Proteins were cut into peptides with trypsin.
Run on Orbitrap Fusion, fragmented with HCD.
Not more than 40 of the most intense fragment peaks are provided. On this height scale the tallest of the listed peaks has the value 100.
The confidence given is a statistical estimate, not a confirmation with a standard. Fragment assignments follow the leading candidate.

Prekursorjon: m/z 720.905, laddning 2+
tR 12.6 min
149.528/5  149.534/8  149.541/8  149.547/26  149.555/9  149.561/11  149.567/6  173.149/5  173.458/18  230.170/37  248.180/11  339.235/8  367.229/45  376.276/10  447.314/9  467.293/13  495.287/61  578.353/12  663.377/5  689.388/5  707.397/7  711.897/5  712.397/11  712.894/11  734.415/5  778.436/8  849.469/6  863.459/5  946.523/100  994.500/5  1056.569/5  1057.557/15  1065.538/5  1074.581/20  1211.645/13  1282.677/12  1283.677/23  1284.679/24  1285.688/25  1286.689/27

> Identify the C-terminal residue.
Lysine, symbol K.

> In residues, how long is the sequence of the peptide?
The peptide is 9 residues long.

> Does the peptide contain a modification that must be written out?
Yes; a TMT 6/10/11-plex tag on the N-terminus and a TMT 6/10/11-plex tag on K9.

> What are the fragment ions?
{"230.17": "whole tag", "339.24": "a1", "367.23": "b1", "376.28": "y1", "447.31": "y2", "467.29": "a2", "495.29": "b2", "578.35": "y3", "663.38": "b4", "689.39": "y4-H2O", "707.40": "y4", "711.90": "precursor-H2O 2+", "712.40": "precursor-NH3 2+", "712.89": "precursor-NH3 2+ isotope", "734.42": "b5", "778.44": "y5", "849.47": "y6", "863.46": "b6", "946.52": "y7", "994.50": "b7", "1056.57": "y8-H2O", "1057.56": "y8-NH3", "1065.54": "b8", "1074.58": "y8"}

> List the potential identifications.
[TMT6plex]-HQPAAEMAK[TMT6plex], probability 99%

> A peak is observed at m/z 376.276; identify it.
The peak at m/z 376.276 belongs to y1, i.e. the last residue (K), charge 1+.

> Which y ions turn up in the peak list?
y1, y2, y3, y4, y5, y6, y7 and y8.

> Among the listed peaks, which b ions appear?
b1, b2, b4, b5, b6, b7 and b8.